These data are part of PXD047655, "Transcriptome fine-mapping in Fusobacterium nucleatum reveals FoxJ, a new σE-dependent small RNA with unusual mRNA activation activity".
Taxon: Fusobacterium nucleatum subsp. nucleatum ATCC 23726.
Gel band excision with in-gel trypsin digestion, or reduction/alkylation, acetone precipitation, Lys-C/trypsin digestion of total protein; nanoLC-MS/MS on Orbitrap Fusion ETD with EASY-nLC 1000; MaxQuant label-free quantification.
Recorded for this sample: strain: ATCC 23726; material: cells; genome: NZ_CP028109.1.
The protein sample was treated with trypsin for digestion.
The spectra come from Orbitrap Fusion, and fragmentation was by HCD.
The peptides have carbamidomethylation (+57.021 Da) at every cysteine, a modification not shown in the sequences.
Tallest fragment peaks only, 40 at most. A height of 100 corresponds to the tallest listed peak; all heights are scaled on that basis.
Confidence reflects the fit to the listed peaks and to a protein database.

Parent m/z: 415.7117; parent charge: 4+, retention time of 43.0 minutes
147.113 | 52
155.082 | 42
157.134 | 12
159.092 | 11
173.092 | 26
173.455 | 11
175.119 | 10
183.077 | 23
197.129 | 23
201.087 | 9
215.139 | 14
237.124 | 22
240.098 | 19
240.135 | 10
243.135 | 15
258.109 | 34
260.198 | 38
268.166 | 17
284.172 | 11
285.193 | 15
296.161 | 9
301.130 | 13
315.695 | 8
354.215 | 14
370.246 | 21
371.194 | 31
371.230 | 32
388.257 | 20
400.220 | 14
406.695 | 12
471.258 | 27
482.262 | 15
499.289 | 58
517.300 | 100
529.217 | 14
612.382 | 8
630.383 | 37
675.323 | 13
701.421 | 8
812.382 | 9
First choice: KGVDALTYHNNYHK
Match probability: 99%
Modifications: none
Formula: C74H110N22O22
Calculated monoisotopic mass: 1658.8165 Da
Explained intensity: 19%
Bonds covered: 7 of 13
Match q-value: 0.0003
Species: Fusobacterium nucleatum
Measured neutral mass: 1658.818 Da
Residues the ladder does not order: K1-V3, L6-Y8, N10-Y12
Annotated peaks:
y1 +K: 147.113
y2 +H: 284.172
y5 +NNY: 675.323
y6 +H: 812.382
y6++: 406.695
b3 +KGV: 285.193
b4 +D: 400.220
b5 +A: 471.258
b3-NH3: 268.166